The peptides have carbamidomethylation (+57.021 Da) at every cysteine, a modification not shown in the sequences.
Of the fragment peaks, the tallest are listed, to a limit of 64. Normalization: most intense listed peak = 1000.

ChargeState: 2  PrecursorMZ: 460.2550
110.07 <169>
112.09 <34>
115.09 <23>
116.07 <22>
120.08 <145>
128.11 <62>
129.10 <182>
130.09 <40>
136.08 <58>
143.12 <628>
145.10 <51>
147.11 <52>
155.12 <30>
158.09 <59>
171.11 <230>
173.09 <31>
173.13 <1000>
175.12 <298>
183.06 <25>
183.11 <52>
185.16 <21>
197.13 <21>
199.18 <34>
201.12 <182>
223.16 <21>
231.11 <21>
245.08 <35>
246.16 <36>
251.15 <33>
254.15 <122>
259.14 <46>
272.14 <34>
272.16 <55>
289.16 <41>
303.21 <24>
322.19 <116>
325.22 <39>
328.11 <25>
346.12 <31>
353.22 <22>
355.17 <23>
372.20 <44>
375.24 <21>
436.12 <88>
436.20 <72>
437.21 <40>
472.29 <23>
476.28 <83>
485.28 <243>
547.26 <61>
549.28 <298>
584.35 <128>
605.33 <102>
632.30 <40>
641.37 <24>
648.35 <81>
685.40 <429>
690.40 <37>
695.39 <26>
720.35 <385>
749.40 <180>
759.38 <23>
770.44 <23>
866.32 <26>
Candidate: AVTVIM(ox)NR
Assignment confidence: confident, 99%
Runners-up: n/a
Modified residues: oxidation on M6; Mass error: -0.3 ppm; Matched intensity: 45%; Cleavages seen: 6 of 7; Residues whose order the peaks leave open: A1-V2
What each peak is:
112.09 immonium R-NH3
143.12 a2
158.09 y1-NH3
171.11 b2
175.12 y1
254.15 b3-H2O
272.14 y2-NH3
272.16 b3
289.16 y2
353.22 b4-H2O
372.20 y3-CH4SO
436.20 y3
485.28 y4-CH4SO
549.28 y4
584.35 y5-CH4SO
648.35 y5
685.40 y6-CH4SO
749.40 y6

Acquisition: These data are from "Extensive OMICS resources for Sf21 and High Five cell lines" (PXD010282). Species listed for the study: Spodoptera frugiperda and Trichoplusia ni. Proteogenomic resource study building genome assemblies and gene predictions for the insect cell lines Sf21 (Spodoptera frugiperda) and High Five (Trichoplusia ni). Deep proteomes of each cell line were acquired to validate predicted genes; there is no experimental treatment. The sample: strain: Sf21; material: cells; extract: tryptic peptides, high pH reversed-phase prefractionated; method: MaxQuant Andromeda peak list, HCD FTMS. Proteins were subjected to digestion with trypsin. Peaks come from MaxQuant's processed lists, in which most multiply charged fragments are given as 1+.